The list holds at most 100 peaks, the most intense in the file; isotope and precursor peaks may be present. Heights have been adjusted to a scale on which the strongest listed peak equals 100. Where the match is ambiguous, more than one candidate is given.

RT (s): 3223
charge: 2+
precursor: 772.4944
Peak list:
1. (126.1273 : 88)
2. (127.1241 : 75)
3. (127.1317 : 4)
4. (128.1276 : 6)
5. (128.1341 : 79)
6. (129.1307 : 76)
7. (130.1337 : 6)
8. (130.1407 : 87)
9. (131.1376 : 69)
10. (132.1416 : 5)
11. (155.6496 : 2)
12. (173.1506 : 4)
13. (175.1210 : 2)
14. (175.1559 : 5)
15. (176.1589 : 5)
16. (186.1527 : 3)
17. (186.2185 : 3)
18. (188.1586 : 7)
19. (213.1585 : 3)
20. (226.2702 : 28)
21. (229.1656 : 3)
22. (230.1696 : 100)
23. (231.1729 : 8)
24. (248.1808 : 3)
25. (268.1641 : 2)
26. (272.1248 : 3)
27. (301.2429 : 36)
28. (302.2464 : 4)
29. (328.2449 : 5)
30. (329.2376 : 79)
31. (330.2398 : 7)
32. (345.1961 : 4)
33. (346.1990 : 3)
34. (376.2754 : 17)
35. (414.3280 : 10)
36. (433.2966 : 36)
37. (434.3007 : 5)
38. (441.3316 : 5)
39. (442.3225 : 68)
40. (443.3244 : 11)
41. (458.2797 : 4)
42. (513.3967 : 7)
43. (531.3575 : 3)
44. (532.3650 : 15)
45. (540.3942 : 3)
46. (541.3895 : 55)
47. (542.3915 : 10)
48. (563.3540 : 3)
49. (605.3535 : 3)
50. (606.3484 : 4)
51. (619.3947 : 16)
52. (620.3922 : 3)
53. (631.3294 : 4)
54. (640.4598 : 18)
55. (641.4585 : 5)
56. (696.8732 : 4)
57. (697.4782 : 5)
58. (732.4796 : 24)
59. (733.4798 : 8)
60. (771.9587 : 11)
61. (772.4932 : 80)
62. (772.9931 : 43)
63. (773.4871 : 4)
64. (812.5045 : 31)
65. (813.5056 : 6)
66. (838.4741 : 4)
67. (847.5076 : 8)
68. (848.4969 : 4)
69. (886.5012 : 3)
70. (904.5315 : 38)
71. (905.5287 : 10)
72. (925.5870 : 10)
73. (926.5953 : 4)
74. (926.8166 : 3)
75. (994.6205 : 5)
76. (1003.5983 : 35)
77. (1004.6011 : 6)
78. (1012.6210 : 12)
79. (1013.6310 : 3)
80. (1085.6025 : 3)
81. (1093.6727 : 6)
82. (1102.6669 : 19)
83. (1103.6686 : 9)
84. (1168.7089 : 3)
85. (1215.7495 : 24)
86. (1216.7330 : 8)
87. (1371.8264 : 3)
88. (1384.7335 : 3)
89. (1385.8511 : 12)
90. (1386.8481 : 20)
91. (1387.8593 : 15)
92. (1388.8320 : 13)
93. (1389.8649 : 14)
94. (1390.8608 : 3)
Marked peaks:
- reporter ion, 126.1273
- reporter ion, 127.1241
- reporter ion, 127.1317
- reporter ion, 128.1276
- reporter ion, 128.1341
- reporter ion, 129.1307
- reporter ion, 130.1337
- reporter ion, 130.1407
- reporter ion, 131.1376
- reporter ion iso1, 132.1416
- IV internal, 213.1585
- tag ion, 230.1696
- tag ion iso1, 231.1729
- VGD internal, 272.1248
- a(1), 301.2429
- a(1) iso1, 302.2464
- b(1), 329.2376
- b(1) iso1, 330.2398
- y(1), 376.2754
- a(2), 414.3280
- y(2), 433.2966
- y(2) iso1, 434.3007
- b(2), 442.3225
- b(2) iso1, 443.3244
- a(3), 513.3967
- y(3), 532.3650
- b(3), 541.3895
- b(3) iso1, 542.3915
- y(4), 619.3947
- y(4) iso1, 620.3922
- b(4), 640.4598
- b(4) iso1, 641.4585
- b(5), 697.4782
- y(5), 732.4796
- y(5) iso1, 733.4798
- precursor++, 772.4932
- precursor++ iso1, 772.9931
- b(6), 812.5045
- b(6) iso1, 813.5056
- y(6), 847.5076
- y(7), 904.5315
- y(7) iso1, 905.5287
- b(7), 925.5870
- b(7) iso1, 926.5953
- b(8)-H2O, 994.6205
- y(8), 1003.5983
- y(8) iso1, 1004.6011
- b(8), 1012.6210
- b(8) iso1, 1013.6310
- b(9)-H2O, 1093.6727
- y(9), 1102.6669
- y(9) iso1, 1103.6686
- b(10), 1168.7089
- y(10), 1215.7495
Assignment: [TMT6plex]-VIVVGDLSVGK[TMT6plex]
Probability correct: 99%
Modifications: a TMT 6/10/11-plex tag on the N-terminus and a TMT 6/10/11-plex tag on K11
Monoisotopic mass: 1542.9751 Da
Precursor mass error: -0.5 ppm
Matched intensity: 85%
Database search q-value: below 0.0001
From protein: Ras-related protein Rab-34 (RAB34, Q9BZG1)
Protein positions: 55-65
Stretches of unproven order: none

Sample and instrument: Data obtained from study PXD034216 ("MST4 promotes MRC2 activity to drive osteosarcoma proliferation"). Derived from Homo sapiens. Experimental condition: strain: SaOS-2; material: osteosarcoma cells; tmt mix: MST4 overexpression and empty vector control, three replicates each. The enzyme used for digestion was trypsin. Setup: Orbitrap Fusion, HCD.